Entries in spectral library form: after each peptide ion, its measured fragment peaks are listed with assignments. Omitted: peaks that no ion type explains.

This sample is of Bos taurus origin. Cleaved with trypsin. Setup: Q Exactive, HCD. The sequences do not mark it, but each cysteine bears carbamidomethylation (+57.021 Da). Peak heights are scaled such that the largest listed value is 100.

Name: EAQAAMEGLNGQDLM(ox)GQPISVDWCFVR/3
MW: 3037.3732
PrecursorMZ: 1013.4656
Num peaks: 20
159.092 34 immonium W
175.119 11 y(1)
311.135 11 b(3)-H2O
333.121 8 internal-M(ox)GQ
382.173 10 b(4)-H2O
400.188 12 b(4)
453.209 9 b(5)-H2O
471.220 13 b(5)
581.287 7 y(4)
602.261 10 b(6)
639.818 19 y(10)^2
731.312 8 b(7)
767.360 20 y(5)
882.389 23 y(6)
901.416 8 b(9)
981.465 13 y(7)
1068.491 45 y(8)
1181.568 8 y(9)
1278.630 100 y(10)
1463.725 12 y(12)
ID confidence: 98%

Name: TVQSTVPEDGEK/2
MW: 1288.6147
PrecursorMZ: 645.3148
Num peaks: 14
147.112 12 y(1)
173.128 58 a(2)
201.123 18 b(2)
276.155 6 y(2)
329.182 7 b(3)
333.175 12 y(3)
528.192 8 internal-PEDGE
536.250 36 y(10)-H2O^2
674.298 100 y(6)
773.360 15 y(7)
874.415 16 y(8)
961.440 34 y(9)
1072.487 10 y(10)-NH3
1089.499 11 y(10)
ID confidence: 99%

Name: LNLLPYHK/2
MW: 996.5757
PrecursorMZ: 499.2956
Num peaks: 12
147.113 73 y(1)
200.140 16 a(2)
211.109 14 b(2)-NH3
228.135 100 b(2)
266.160 19 y(2)-H2O
284.172 32 y(2)
341.219 32 b(3)
398.180 14 internal-PYH
447.232 13 y(3)
544.289 91 y(4)
657.377 39 y(5)
770.451 28 y(6)
ID confidence: 99%